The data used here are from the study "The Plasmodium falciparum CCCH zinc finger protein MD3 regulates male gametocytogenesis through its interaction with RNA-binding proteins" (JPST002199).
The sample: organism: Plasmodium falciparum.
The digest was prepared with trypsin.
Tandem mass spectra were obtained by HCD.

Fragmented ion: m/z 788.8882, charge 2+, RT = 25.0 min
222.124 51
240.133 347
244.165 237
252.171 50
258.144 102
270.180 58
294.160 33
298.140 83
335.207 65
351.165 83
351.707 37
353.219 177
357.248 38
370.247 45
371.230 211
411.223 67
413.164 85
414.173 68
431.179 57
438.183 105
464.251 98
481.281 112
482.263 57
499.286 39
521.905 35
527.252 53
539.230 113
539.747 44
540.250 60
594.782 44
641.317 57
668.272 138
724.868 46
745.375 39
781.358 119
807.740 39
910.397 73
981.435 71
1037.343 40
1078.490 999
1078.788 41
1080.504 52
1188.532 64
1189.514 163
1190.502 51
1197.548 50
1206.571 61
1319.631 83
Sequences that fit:
1. EKLQPAEIETC(cam)MK (99%)
Mods: carbamidomethylation on C11
Formula: C66H113N17O23S2
Cleavages seen: 9 of 12
Precursor neutral mass: 1575.762 Da
Order not shown by the fragments: E1-K2, C11-K13
Explained peaks: y3 = 438.183, y4 = 539.230, y5 = 668.272, y6 = 781.358, y7 = 910.397, y8 = 981.435, y9 = 1078.490, y9++ = 539.747, y11 = 1319.631, b2 = 258.144, b3 = 371.230, b4 = 499.286, y10-H2O = 1188.532, y10-NH3 = 1189.514, b2-H2O = 240.133, b3-H2O = 353.219, b4-H2O = 481.281, b4-NH3 = 482.263, internal PAE = 298.140, internal PAEI = 411.223